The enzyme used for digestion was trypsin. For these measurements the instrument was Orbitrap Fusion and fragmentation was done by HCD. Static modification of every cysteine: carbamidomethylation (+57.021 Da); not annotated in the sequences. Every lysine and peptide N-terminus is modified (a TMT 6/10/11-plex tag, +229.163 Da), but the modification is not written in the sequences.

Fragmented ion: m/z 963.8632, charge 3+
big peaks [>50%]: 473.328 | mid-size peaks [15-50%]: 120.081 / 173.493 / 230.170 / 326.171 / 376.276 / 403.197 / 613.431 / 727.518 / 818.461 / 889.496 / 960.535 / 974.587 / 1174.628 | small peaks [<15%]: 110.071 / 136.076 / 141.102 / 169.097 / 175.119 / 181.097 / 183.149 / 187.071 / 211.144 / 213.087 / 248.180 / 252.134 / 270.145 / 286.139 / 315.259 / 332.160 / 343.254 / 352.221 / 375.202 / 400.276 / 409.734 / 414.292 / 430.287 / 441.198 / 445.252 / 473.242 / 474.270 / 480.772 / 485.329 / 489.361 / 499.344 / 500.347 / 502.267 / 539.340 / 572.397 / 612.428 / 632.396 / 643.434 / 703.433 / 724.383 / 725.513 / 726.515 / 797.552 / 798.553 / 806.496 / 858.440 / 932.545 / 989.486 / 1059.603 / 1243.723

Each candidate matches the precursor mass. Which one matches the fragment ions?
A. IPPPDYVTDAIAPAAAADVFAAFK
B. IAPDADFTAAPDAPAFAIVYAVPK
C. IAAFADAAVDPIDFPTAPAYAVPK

C - IAAFADAAVDPIDFPTAPAYAVPK.

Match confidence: 99%
Identified fragments: y2 at 473.33, intact tag at 230.17, int. DPI at 326.17, b8 at 960.54, b6 at 818.46, y1 at 376.28, b10 at 1174.63, y7 at 974.59, b7 at 889.50, int. APAY at 403.20, immonium F at 120.08, b4 at 632.40, b3 at 485.33, y3 at 572.40, b9 at 1059.60, int. DPID at 441.20, int. PI-CO at 183.15, b1 at 343.25, int. PAY at 332.16, b2 at 414.29, int. AP at 169.10, y4 at 643.43, b5 at 703.43, int. PTA-H2O at 252.13, y10 at 1243.72, int. DP at 213.09, int. PAYAV at 502.27, y5 at 806.50, int. PI at 211.14, immonium Y at 136.08, a1 at 315.26, int. AP-CO at 141.10, int. AD at 187.07, int. PIDF at 473.24, a8 at 932.55, int. PTA at 270.15, int. AVD at 286.14